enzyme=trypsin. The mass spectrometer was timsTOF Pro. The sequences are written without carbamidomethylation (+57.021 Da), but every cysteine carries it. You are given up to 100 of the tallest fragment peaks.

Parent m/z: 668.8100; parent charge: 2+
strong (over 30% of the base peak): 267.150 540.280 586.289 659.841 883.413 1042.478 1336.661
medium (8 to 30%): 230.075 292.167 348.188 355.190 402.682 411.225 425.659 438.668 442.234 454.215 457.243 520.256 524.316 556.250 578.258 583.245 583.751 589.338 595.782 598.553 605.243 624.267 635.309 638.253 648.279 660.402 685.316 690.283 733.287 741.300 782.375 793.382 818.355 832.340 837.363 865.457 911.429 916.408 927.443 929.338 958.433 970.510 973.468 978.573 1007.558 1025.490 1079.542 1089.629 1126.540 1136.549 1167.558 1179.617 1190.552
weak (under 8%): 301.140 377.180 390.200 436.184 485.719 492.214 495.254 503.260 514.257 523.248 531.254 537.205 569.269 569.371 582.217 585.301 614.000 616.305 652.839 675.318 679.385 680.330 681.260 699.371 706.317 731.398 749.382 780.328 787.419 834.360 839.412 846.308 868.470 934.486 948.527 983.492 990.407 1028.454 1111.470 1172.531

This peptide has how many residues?
Residue count: 10.

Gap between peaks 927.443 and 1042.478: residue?
The peaks are 115.035 apart, matching aspartate (D) with residue mass 115.027.

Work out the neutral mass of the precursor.
First m/z − 1.00728, then × 2: 1335.605 Da.

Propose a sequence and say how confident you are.
FFDNNLEFYK [near certain, 98%]

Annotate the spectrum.
a2+	267.150
y2-H2O+	292.167
y3+	457.243
y4-NH3+	569.269
y4+	586.289
b5+	638.253
y5+	699.371
y7+	927.443
y8+	1042.478
y9-NH3+	1172.531

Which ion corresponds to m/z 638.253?
The identity of the m/z 638.253 peak is b5+: the first 5 residues (FFDNN), charge 1+.

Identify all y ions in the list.
y3, y4, y5, y7 and y8.

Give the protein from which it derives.
RteC protein (SAMN05444388_12515, A0A1M5W8J9), residues 109 to 118.

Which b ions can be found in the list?
b5.